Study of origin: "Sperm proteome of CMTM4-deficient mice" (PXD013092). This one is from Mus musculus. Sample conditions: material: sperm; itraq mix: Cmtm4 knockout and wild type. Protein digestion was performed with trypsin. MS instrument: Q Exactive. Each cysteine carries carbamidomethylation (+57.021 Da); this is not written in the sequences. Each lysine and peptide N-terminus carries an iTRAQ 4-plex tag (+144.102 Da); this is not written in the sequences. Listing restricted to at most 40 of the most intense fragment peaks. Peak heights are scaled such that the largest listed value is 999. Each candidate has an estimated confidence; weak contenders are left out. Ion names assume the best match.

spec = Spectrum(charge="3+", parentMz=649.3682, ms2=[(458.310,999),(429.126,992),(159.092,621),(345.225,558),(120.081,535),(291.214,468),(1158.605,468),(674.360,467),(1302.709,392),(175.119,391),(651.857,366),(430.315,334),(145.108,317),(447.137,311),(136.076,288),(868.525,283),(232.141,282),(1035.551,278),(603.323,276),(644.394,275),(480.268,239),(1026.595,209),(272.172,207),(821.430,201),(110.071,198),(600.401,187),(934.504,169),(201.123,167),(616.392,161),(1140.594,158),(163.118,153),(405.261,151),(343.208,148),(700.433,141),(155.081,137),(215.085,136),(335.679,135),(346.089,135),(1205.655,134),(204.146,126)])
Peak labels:
- y1, 175.119
- y6, 700.433
- y8, 868.525
- y10, 1026.595
- b6, 603.323
- b7, 674.360
- b8, 821.430
- Imm-F, 120.081
- whole tag, 145.108
Best candidate: TAGATGAFVGTPAEVALIR
Est. probability: 0.85
Other candidates: another sequence or form [0.15]
Mods: only the fixed ones | Elemental formula: C84[13C]3H144N23[15N]O26 | Calculated mass: 1945.0755 Da | Precursor error: +3.8 ppm | Source protein: Mitochondrial 2-oxoglutarate/malate carrier protein (Slc25a11, Q9CR62) | Residues: 128-146 | Precursor neutral mass: 1945.083 Da